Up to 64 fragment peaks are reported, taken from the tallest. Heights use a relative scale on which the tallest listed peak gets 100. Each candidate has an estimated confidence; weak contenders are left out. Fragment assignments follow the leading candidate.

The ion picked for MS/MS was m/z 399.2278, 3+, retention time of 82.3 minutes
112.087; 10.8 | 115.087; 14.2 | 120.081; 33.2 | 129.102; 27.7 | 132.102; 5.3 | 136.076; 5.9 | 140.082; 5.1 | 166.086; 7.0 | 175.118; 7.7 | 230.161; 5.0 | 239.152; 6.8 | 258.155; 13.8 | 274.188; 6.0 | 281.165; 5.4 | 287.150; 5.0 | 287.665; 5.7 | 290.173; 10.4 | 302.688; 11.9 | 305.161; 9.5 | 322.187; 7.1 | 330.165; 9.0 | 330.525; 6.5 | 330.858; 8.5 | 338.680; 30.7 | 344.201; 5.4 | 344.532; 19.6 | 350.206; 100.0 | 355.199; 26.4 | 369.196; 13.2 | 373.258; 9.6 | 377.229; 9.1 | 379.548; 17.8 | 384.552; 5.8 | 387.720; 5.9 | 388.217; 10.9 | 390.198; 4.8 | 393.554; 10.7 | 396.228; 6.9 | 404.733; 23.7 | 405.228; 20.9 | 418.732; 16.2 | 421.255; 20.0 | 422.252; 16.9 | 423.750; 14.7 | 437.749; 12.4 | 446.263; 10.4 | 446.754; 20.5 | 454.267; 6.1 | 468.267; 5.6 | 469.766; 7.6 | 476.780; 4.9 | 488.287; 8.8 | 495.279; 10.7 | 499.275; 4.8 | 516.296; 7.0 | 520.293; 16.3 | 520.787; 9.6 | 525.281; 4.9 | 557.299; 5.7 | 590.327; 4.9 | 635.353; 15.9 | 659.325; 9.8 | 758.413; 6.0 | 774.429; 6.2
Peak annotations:
166.086  y1 +F
322.187  y2 +R
421.255  y3 +V
635.353  y5 +DV
396.228  y6^2 +R
469.766  y7^2 +F
520.293  y8^2 +T
258.155  b2 +RT
405.228  b3 +F
281.165  b4^2 +R
338.680  b5^2 +D
388.217  b6^2 +V
437.749  b7^2 +V
305.161  y2-17
774.429  y6-17
387.720  y6-17^2
659.325  b5-17
330.165  b5-17^2
230.161  a2
377.229  a3
393.554  precursor-17^3
112.087  immonium R-17
120.081  immonium F
Potential peptides:
1. RTFRDVVRF: 99%
PTMs: none; Formula: C54H86N18O13; Mass error: -0.5 ppm; Intensity explained: 36%; Cleavages seen: 8 of 8; From protein: Phosphoinositide 3-kinase regulatory subunit 6 (PIK3R6, Q5UE93); Residues: 696-704; Species: Homo sapiens; Order not fixed by the main ion series: none

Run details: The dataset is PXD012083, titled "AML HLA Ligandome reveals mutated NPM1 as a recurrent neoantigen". Species of origin: Homo sapiens. Experimental condition: material: peripheral blood mononuclear cells; clinical group: acute myeloid leukemia; extract: HLA-bound peptides (immunoprecipitation). No protease step here; the peptides were measured undigested. Fragmentation technique: HCD.